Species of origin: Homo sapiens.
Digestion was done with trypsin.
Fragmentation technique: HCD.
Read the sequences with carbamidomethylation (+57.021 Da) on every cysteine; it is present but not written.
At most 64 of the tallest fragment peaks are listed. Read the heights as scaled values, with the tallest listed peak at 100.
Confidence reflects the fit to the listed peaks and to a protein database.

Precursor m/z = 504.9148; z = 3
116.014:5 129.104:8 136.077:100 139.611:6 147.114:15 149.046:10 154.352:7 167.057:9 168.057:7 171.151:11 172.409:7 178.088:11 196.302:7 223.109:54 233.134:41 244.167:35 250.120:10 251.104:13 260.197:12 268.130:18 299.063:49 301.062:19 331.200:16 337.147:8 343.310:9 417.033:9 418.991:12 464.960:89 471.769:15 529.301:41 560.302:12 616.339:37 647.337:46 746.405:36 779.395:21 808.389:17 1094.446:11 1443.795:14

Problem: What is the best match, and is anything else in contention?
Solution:
  YSPTSPTYSPTSPK (0.99)

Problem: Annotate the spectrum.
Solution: 147.11 y1, 244.17 y2, 331.20 y3, 529.30 y5, 616.34 y6, 779.40 y7, 251.10 b2, 129.10 y1-18, 223.11 a2, 136.08 Imm-Y